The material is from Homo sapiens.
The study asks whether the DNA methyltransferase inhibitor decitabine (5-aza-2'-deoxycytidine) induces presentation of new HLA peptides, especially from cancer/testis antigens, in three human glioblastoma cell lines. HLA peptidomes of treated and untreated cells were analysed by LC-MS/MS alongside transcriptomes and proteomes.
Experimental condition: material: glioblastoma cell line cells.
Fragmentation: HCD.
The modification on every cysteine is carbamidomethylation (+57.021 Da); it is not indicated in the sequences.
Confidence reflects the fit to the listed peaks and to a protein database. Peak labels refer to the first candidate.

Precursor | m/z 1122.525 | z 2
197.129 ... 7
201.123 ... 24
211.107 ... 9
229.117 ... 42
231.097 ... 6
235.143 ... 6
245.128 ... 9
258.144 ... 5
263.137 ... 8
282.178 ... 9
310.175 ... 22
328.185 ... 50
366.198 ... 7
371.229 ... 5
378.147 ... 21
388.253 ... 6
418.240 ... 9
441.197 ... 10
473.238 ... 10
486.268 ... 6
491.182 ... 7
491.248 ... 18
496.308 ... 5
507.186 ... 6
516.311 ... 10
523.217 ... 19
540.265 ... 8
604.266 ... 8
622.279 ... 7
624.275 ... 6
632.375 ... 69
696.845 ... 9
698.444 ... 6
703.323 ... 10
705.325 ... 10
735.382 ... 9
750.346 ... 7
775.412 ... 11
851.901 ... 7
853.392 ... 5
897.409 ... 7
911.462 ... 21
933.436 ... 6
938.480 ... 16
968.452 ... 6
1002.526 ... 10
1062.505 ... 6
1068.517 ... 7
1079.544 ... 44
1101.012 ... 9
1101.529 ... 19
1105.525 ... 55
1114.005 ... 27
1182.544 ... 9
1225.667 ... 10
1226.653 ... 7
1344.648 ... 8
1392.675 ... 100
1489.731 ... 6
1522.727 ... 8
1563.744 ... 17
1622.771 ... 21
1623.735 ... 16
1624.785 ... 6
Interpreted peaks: y3 +QLK (388.253) | y4 +Q (516.311) | y6 +CV (775.412) | y7 +Y (938.480) | y9 +DE (1182.544) | y11 +PI (1392.675) | y11++ (696.845) | y13 +TE (1622.771) | b2 +EV (229.117) | b3 +V (328.185) | b4 +Y (491.248) | b5 +M (622.279) | b9 (1062.505) | y3-NH3 (371.229) | b2-H2O (211.107) | b3-H2O (310.175) | b4-H2O (473.238) | b6-H2O (705.325) | a2 (201.123) | parent-NH3++ (1114.005) | TE internal (231.097) | VY-CO internal (235.143) | VY internal (263.137)
Proposed sequence: EVVYMTEPIDEYCVQQLK
How sure: 99%
PTMs: only the fixed ones
Intensity explained: 46%
Bonds covered: 10 of 17
Neutral mass: 2243.035 Da
Stretches of unproven order: E1-V2, T6-E7, P8-I9, D10-E11, C13-V14, Q16-K18